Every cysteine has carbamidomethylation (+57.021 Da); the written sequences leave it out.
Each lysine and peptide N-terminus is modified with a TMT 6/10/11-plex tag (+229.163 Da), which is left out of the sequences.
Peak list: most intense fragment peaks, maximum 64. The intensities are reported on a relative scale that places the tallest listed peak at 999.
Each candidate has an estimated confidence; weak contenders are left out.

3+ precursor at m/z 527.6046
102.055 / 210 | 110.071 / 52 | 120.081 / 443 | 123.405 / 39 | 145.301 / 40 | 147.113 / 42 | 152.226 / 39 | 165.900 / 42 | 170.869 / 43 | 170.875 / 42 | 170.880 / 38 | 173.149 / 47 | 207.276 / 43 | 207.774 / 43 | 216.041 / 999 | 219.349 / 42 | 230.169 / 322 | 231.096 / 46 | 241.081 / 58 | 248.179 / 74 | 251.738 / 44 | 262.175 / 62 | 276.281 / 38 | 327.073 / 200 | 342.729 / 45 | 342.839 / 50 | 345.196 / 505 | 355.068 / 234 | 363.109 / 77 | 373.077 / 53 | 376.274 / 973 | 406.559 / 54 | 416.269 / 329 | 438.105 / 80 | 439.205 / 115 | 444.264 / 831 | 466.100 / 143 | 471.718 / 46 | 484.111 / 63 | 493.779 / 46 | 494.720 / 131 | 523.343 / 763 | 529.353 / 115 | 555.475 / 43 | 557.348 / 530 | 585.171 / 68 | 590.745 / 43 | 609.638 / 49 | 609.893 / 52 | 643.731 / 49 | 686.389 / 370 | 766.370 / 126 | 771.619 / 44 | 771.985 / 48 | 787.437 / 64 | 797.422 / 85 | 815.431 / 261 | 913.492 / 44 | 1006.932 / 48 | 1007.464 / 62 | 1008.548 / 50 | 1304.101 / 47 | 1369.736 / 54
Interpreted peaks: 102.055 imm(E) | 120.081 imm(F) | 216.041 imm(Y(ph)) | 230.169 cleaved tag | 262.175 y2++ | 345.196 b1+ | 355.068 internal EY(ph)-H2O | 373.077 internal EY(ph) | 376.274 y1+ | 416.269 a2+ | 439.205 y4-H2O++ | 444.264 b2+ | 523.343 y2+ | 529.353 a3+ | 557.348 b3+ | 686.389 b4+ | 766.370 y3+ | 787.437 a5+ | 797.422 b5-H2O+ | 815.431 b5+
Proposed peptide: DVIEEY(ph)FK, 99%
Mods: phosphorylation on Y6
Chemical formula: C65[13C]8H112N11[15N]2O23P
Monoisotopic mass: 1579.7941 Da
Error: -1.3 ppm
Share of listed intensity explained: 75%
Bonds covered: 7 of 7
Protein match: Small ribosomal subunit protein eS12 (RPS12, P25398)
Residues: 122-129
Organism: Homo sapiens
Observed mass: 1579.792 Da

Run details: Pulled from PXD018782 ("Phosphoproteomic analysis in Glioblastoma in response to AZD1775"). Sampled organism(s): Homo sapiens. Experimental condition: strain: patient-derived xenograft line GBM12; material: glioblastoma xenograft tumour tissue; health: glioblastoma; method: TMT5plex labelling. The peptides come from proteins digested with trypsin. The peptide ions were fragmented by HCD.